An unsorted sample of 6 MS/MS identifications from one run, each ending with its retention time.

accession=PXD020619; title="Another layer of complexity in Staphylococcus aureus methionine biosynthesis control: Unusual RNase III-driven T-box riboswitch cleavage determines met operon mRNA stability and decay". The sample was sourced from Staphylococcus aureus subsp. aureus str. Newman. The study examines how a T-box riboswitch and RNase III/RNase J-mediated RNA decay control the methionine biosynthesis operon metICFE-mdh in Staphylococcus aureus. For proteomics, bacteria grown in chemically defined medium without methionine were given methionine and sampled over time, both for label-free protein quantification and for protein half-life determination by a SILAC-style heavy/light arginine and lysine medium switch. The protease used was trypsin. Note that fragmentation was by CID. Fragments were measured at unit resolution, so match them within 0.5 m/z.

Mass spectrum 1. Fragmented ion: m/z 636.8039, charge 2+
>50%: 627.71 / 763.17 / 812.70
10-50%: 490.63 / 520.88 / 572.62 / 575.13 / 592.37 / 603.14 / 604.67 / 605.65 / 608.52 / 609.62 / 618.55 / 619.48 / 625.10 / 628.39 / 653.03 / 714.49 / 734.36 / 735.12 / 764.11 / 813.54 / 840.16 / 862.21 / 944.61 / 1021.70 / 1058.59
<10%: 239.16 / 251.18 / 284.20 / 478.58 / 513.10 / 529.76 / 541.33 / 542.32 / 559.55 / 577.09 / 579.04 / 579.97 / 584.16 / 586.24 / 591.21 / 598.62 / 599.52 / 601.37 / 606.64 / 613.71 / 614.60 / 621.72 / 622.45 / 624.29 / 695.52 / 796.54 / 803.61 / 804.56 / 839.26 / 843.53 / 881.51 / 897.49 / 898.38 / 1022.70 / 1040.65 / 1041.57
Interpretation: TLNTEDTDEVK[Label:13C(6)15N(2)]
Conf.: near certain
Alternative assignments: -
Fragment ions: 714.49 y6, 843.53 y7 +E, 944.61 y8 +T, 1058.59 y9 +N, 529.76 y9²⁺, 559.55 b5, 1040.65 y9-H2O, 541.33 b5-H2O, 542.32 b5-NH3, 627.71 precursor-H2O²⁺
Elution time: 35.3 minutes

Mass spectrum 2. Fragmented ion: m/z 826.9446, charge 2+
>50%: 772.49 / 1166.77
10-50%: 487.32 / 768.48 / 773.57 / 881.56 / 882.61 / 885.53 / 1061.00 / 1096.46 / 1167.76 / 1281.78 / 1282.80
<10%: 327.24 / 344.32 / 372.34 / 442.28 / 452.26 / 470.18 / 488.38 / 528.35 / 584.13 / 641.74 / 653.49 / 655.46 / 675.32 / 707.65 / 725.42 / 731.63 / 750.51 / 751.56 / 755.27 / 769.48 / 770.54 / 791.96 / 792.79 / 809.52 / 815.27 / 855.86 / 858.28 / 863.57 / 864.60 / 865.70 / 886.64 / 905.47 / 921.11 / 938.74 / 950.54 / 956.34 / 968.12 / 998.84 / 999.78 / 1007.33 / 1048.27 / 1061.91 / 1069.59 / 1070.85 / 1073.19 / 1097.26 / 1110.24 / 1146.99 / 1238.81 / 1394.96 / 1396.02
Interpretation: SGNIDPALIPFIMEK[Label:13C(6)15N(2)]
Conf.: near certain
Alternative assignments: -
Fragment ions: 528.35 y4, 675.32 y5 +F, 772.49 y6 +P, 885.53 y7 +I, 998.84 y8 +L, 1166.77 y10 +PA, 1281.78 y11 +D, 1394.96 y12 +I, 372.34 b4, 487.32 b5 +D, 655.46 b7 +PA, 768.48 b8 +L, 881.56 b9 +I, 1238.81 b12 +PFI, 470.18 b5-NH3, 750.51 b8-H2O, 863.57 b9-H2O, 864.60 b9-NH3, 344.32 a4, 488.38 b5 isotope, 769.48 b8 isotope, 773.57 y6 isotope, 865.70 b9-NH3 isotope, 882.61 b9 isotope, 886.64 y7 isotope, 999.78 y8 isotope, 1167.76 y10 isotope, 1282.80 y11 isotope, 1396.02 y12 isotope
Elution time: 126.3 minutes

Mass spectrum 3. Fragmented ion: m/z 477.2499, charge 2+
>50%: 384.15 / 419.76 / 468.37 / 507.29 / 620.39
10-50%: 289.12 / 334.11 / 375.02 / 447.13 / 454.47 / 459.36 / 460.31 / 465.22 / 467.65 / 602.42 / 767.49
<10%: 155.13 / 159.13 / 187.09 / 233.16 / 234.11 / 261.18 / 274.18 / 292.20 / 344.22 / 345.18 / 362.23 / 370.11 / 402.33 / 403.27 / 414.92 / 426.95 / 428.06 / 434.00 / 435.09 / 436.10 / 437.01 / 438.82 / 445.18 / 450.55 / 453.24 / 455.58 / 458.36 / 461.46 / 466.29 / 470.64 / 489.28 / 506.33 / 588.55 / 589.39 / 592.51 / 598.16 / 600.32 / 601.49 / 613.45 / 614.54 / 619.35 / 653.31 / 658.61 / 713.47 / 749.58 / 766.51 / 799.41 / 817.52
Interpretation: DAFLSQHK[Label:13C(6)15N(2)]
Conf.: near certain
Alternative assignments: -
Fragment ions: 155.13 y1 +K[Label:13C(6)15N(2)], 292.20 y2 +H, 507.29 y4 +SQ, 620.39 y5 +L, 767.49 y6 +F, 384.15 y6²⁺, 419.76 y7²⁺ +A, 187.09 b2 +DA, 334.11 b3 +F, 447.13 b4 +L, 799.41 b7 +SQH, 274.18 y2-H2O, 489.28 y4-H2O, 602.42 y5-H2O, 159.13 a2, 468.37 precursor-H2O²⁺
Elution time: 31.4 minutes

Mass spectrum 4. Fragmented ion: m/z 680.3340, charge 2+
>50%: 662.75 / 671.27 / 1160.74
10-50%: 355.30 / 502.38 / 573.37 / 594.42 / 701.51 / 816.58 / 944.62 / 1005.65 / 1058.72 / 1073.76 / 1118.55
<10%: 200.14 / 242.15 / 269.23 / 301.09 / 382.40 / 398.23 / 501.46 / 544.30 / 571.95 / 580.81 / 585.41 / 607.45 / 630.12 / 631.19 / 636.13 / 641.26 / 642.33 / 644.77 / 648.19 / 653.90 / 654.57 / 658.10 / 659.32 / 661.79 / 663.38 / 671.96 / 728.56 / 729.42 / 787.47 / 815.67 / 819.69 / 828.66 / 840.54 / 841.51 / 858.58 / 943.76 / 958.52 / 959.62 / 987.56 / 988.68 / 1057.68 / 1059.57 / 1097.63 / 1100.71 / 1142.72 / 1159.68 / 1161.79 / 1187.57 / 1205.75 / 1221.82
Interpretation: AQSEQDQAFLSK[Label:13C(6)15N(2)]
Conf.: near certain
Alternative assignments: -
Fragment ions: 242.15 y2 +SK[Label:13C(6)15N(2)], 355.30 y3 +L, 502.38 y4 +F, 573.37 y5 +A, 701.51 y6 +Q, 816.58 y7 +D, 944.62 y8 +Q, 1073.76 y9 +E, 1160.74 y10 +S, 580.81 y10²⁺, 644.77 y11²⁺ +Q, 200.14 b2 +AQ, 544.30 b5 +SEQ, 659.32 b6 +D, 787.47 b7 +Q, 858.58 b8 +A, 1005.65 b9 +F, 1118.55 b10 +L, 1205.75 b11 +S, 1142.72 y10-H2O, 571.95 y10-H2O²⁺, 269.23 b3-H2O, 398.23 b4-H2O, 641.26 b6-H2O, 840.54 b8-H2O, 987.56 b9-H2O, 1100.71 b10-H2O, 1187.57 b11-H2O, 671.27 precursor-H2O²⁺, 988.68 b9-H2O isotope, 1161.79 y10 isotope
Elution time: 45.7 minutes

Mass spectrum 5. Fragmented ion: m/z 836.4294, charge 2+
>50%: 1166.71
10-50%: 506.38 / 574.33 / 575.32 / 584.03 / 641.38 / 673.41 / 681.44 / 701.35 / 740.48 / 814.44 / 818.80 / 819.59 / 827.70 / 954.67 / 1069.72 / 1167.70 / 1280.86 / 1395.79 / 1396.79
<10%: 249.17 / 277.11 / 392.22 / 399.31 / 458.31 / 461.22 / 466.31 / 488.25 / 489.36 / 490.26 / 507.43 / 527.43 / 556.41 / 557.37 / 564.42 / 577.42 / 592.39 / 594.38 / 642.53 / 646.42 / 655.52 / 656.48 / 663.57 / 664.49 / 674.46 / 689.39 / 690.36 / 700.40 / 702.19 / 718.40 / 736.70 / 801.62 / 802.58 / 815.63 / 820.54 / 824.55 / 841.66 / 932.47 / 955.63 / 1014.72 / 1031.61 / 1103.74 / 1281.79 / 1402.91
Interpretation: YIDNPDITVNQLMK[Label:13C(6)15N(2)]
Conf.: near certain
Alternative assignments: -
Fragment ions: 399.31 y3 +LMK[Label:13C(6)15N(2)], 527.43 y4 +Q, 641.38 y5 +N, 740.48 y6 +V, 841.66 y7 +T, 954.67 y8 +I, 1069.72 y9 +D, 1166.71 y10 +P, 584.03 y10²⁺, 1280.86 y11 +N, 1395.79 y12 +D, 277.11 b2 +YI, 392.22 b3 +D, 506.38 b4 +N, 718.40 b6 +PD, 932.47 b8 +IT, 1031.61 b9 +V, 824.55 y7-NH3, 488.25 b4-H2O, 700.40 b6-H2O, 701.35 b6-NH3, 814.44 b7-NH3, 1014.72 b9-NH3, 249.17 a2, 827.70 precursor-H2O²⁺, 507.43 b4 isotope, 642.53 y5 isotope, 702.19 b6-NH3 isotope, 815.63 b7-NH3 isotope, 955.63 y8 isotope, 1167.70 y10 isotope, 1281.79 y11 isotope, 1396.79 y12 isotope
Elution time: 96.8 minutes

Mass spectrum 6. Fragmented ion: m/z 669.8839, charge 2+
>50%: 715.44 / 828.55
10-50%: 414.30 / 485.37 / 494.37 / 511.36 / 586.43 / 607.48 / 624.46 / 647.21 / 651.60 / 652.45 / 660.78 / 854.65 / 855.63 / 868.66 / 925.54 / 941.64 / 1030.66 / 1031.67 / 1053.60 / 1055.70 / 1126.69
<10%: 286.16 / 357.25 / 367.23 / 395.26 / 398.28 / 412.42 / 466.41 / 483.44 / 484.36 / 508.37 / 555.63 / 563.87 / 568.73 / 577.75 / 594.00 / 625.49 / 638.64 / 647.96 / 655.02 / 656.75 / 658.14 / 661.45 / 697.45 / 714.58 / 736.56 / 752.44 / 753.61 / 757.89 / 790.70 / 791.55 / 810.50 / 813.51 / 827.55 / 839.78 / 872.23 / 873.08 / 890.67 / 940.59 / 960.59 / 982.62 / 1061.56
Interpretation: LVANLIETAGATR[Label:13C(6)15N(4)]
Conf.: near certain
Alternative assignments: -
Fragment ions: 286.16 y2 +TR[Label:13C(6)15N(4)], 357.25 y3 +A, 414.30 y4 +G, 485.37 y5 +A, 586.43 y6 +T, 715.44 y7 +E, 828.55 y8 +I, 941.64 y9 +L, 1055.70 y10 +N, 1126.69 y11 +A, 563.87 y11²⁺, 398.28 b4, 511.36 b5 +L, 624.46 b6 +I, 753.61 b7 +E, 854.65 b8 +T, 925.54 b9 +A, 982.62 b10 +G, 1053.60 b11 +A, 697.45 y7-H2O, 810.50 y8-H2O, 494.37 b5-NH3, 607.48 b6-NH3, 736.56 b7-NH3, 483.44 a5, 660.78 precursor-H2O²⁺, 625.49 b6 isotope
Elution time: 77.8 minutes